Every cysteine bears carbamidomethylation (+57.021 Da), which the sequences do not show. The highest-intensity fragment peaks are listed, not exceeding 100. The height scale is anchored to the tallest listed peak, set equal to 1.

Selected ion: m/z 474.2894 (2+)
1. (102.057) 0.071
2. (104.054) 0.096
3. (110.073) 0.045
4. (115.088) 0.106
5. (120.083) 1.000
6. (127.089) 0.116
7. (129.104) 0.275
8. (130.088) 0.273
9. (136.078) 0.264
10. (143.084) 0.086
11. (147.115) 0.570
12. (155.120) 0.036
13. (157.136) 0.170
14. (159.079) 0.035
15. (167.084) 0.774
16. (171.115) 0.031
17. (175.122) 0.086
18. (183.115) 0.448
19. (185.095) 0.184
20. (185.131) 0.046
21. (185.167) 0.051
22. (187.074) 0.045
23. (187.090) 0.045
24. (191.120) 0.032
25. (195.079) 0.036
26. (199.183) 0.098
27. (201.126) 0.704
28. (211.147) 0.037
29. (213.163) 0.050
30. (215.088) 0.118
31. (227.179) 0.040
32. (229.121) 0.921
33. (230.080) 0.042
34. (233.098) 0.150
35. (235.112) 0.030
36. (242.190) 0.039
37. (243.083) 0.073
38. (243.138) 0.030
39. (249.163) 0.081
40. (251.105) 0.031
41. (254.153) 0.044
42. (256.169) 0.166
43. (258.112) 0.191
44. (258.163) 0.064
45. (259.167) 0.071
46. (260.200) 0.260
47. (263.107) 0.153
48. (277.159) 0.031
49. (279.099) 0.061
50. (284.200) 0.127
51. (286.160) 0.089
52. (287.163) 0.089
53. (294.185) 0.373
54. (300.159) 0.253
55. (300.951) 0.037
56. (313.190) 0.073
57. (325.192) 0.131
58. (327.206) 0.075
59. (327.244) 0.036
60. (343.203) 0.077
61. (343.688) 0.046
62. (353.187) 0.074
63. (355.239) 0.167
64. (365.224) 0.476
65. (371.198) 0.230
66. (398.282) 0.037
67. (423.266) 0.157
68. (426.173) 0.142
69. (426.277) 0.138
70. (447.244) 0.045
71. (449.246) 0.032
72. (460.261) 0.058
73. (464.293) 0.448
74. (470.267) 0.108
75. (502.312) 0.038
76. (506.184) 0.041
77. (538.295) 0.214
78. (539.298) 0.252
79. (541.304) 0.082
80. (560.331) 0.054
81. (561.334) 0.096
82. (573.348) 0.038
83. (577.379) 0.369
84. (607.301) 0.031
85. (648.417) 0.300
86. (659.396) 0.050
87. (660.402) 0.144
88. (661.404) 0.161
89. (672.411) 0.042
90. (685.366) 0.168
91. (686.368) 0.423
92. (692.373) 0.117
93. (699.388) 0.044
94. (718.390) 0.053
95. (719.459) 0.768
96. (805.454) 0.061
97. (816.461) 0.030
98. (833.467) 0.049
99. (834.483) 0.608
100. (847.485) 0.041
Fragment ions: 147.12 y1 +K, 294.19 y2 +F, 365.22 y3 +A, 464.29 y4 +V, 577.38 y5 +I, 648.42 y6 +A, 719.46 y7 +A, 834.48 y8 +D, 229.12 b2 +LD, 300.16 b3 +A, 371.20 b4 +A, 129.10 y1-H2O, 130.09 y1-NH3, 277.16 y2-NH3, 353.19 b4-H2O, 201.13 a2, 343.20 a4, 115.09 internal AA-CO, 143.08 internal AA, 157.14 internal AI-CO, 159.08 internal DA-CO, 171.12 internal VA, 185.13 internal AI, 185.17 internal IV-CO, 187.07 internal DA, 213.16 internal IV, 256.17 internal AAI, 258.11 internal DAA, 284.20 internal AIV, 355.24 internal AAIV, 120.08 F immonium
Likeliest peptide: LDAAIVAFK
Estimated probability: 99%
Modifications: none | Precursor error: +16.3 ppm | Matched intensity: 56% | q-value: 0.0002 | Species: Carnobacterium divergens | Residues the ladder does not order: none

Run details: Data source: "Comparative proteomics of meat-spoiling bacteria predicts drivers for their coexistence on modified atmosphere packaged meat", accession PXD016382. Sample conditions: material: bacterial cells; medium: meat simulation medium; time: exponential growth phase. Peptides were generated by digestion with trypsin. Tandem mass spectra were obtained on Q Exactive HF-X by means of HCD fragmentation.